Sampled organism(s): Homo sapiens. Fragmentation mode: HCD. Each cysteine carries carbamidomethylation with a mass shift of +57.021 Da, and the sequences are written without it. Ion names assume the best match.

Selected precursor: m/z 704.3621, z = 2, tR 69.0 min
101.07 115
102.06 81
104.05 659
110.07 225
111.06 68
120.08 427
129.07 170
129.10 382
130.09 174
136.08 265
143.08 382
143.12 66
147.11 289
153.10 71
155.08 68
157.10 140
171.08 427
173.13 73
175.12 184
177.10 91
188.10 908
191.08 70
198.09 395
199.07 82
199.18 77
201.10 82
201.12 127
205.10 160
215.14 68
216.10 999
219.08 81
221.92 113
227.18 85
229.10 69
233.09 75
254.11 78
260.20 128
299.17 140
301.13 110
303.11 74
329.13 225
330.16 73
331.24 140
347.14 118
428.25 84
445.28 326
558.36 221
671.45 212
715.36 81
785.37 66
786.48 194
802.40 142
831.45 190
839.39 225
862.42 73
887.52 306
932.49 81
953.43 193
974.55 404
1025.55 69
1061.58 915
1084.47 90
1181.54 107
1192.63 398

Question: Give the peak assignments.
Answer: y1 +K 147.11, y2 +L 260.20, y3 +A 331.24, y4 +N 445.28, y5 +L 558.36, y6 +L 671.45, y7 +D 786.48, y8 +T 887.52, y9 +S 974.55, y10 +S 1061.58, y11 +M 1192.63, b2 +NT 216.10, b3 +M 347.14, y1-H2O 129.10, y1-NH3 130.09, y4-NH3 428.25, b2-H2O 198.09, b2-NH3 199.07, b3-H2O 329.13, a2 188.10, int(MS-CO) 191.08, int(LL-CO) 199.18, int(TM-CO) 205.10, int(MS) 219.08, int(LL) 227.18, int(TM) 233.09, int(LNA) 299.17, int(TDL) 330.16, immonium M 104.05

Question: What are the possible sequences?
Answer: {"NTMSSTDLLNALK": "99%"}

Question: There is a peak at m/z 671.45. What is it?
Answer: The ion y6 gives the peak at m/z 671.45; it corresponds to the last 6 residues (LLNALK), charge 1+.